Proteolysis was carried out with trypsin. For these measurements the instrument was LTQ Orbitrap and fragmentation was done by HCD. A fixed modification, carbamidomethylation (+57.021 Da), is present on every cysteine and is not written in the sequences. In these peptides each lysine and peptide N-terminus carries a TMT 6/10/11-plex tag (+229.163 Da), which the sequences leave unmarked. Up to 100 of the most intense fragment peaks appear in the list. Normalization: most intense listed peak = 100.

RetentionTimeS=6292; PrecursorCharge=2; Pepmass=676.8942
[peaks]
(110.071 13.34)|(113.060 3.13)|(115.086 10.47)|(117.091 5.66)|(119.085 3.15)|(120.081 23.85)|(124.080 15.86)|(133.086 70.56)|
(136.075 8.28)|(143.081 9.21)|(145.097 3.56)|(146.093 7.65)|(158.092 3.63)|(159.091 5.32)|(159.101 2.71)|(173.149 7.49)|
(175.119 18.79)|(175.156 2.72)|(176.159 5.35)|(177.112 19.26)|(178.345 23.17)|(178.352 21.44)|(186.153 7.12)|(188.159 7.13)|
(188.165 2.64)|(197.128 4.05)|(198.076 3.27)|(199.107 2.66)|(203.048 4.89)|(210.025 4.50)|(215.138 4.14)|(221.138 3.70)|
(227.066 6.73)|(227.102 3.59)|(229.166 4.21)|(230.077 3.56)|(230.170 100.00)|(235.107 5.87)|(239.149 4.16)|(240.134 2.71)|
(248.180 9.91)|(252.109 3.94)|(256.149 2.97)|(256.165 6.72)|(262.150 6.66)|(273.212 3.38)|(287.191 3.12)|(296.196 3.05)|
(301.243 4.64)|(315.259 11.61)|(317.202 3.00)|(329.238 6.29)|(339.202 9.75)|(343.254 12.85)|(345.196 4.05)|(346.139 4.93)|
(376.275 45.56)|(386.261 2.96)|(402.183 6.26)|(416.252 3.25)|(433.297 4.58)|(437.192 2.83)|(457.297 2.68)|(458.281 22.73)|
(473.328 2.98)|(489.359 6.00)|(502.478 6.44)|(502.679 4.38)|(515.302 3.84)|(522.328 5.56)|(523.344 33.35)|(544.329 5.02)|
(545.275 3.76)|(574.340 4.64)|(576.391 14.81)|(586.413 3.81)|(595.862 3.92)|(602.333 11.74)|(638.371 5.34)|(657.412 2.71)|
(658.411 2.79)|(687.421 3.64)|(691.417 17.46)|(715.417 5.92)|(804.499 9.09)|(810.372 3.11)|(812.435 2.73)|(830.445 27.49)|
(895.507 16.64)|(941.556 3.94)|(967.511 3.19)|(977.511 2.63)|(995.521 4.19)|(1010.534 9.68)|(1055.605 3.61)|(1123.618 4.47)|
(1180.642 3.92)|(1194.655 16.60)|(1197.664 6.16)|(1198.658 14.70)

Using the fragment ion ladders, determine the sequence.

For the precursor at m/z 676.8942 in charge state 2+, the neutral mass is 1351.774 Da.

y ions read from the C-terminal end; the starting point is water plus a proton (19.018):
y1 376.275: +357.257 = K(+229.16)
y2 523.344: +147.069 = F
y3 638.371: +115.027 = D
y? 895.507: +257.136 = maybe A + W, or R + T; order not shown
y? 1010.534: +115.027 = D
From the final y ion to the full peptide (MH+): 342.25 = L/I with the terminal +229.16

From the N-terminus, the b series, with one proton (1.007) as its origin:
b1 343.254: +342.247 = L/I with the terminal +229.16
b2 458.281: +115.027 = D
b3 515.302: +57.021 = G
b4 602.333: +87.031 = S
b5 715.417: +113.084 = L/I
b6 830.445: +115.028 = D
b7 977.511: +147.066 = F
From the end of the b ladder to the whole peptide (MH+, less water): 357.26 = K(+229.16)

The matching peptide is IDGSLDFK; 1351.775 Da is its calculated mass. The ladders do not distinguish L from I.

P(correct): 99%
Ion assignments:
- imm. F, 120.081
- cleaved tag, 230.170
- a(1), 315.259
- b(1), 343.254
- y(1), 376.275
- b(2), 458.281
- b(3), 515.302
- y(2), 523.344
- a(4), 574.340
- b(4), 602.333
- y(3), 638.371
- a(5), 687.421
- b(5), 715.417
- b(6)-H2O, 812.435
- b(6), 830.445
- y(6), 895.507
- b(7), 977.511
- y(7), 1010.534